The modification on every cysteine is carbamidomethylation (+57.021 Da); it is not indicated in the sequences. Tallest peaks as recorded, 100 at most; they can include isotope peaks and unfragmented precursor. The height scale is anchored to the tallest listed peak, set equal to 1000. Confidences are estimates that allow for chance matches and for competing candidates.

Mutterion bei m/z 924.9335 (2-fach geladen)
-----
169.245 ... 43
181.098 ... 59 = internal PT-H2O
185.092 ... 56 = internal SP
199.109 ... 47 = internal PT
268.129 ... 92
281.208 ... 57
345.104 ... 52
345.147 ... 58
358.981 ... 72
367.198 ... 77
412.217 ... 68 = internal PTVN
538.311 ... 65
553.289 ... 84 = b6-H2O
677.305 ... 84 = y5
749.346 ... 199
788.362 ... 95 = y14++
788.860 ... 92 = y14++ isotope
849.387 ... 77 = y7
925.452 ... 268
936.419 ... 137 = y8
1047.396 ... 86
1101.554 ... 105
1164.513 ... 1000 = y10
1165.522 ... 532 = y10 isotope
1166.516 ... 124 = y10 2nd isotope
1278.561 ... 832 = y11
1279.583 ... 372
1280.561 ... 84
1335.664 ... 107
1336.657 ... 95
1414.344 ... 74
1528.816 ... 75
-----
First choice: SVSPTVNPMSTAMQNER [90%]
Modifications: none
Elemental formula: C74H125N23O28S2
Precursor error: +1.0 ppm
Bond coverage: 6 of 16
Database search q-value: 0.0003
Order not shown by the fragments: S1-S3, P4-V6, P8-M9, T11-A12, M13-R17

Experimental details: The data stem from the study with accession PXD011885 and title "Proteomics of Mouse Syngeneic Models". Species of origin: Mus musculus. Recorded for this sample: strain: LLCsr; tumor type: lung cancer; extract: membrane-enriched fraction. The peptides result from digestion with trypsin. Instrument: Q Exactive; fragmentation: HCD.